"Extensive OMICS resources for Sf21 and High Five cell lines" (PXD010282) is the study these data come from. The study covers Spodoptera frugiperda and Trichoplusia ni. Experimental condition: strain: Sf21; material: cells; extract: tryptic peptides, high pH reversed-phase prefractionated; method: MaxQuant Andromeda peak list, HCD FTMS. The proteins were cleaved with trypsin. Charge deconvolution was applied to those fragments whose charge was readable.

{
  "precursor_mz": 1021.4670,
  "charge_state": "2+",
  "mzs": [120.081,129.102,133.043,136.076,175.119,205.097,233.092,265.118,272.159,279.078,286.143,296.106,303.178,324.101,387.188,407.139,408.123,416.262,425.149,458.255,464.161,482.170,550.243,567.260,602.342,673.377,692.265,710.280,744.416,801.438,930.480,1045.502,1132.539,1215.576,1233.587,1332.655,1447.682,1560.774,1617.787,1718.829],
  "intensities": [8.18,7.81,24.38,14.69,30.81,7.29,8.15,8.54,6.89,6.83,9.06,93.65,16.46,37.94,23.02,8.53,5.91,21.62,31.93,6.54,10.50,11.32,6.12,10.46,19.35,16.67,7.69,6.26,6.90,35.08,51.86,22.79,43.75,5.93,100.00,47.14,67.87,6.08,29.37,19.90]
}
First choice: C[Carbamidomethyl]YTGLDVTSDEGAAWLQR (0.99)
Modifications: carbamidomethylation on C1; Elemental formula: C87H132N24O31S; Calculated monoisotopic mass: 2040.9211 Da; Error: -0.8 ppm; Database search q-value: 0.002; Protein match: LOW QUALITY PROTEIN: transmembrane protein 131 (LOC118270994, A0A9R0ELB0); Location: 747-764; Taxon: Spodoptera frugiperda; Precursor neutral mass: 2040.919 Da; Stretches of unproven order: C1-Y2
Peak labels: 133.04 a1 | 136.08 imm. Y | 175.12 y1 | 265.12 internal-YT | 272.16 internal-TGL | 296.11 a2 | 303.18 y2 | 324.10 b2 | 387.19 internal-TGLD | 407.14 b3-H2O | 416.26 y3 | 425.15 b3 | 464.16 b4-H2O | 482.17 b4 | 602.34 y4 | 673.38 y5 | 692.27 b6-H2O | 710.28 b6 | 744.42 y6 | 801.44 y7 | 930.48 y8 | 1045.50 y9 | 1132.54 y10 | 1215.58 y11-H2O | 1233.59 y11 | 1332.66 y12 | 1447.68 y13 | 1560.77 y14 | 1617.79 y15 | 1718.83 y16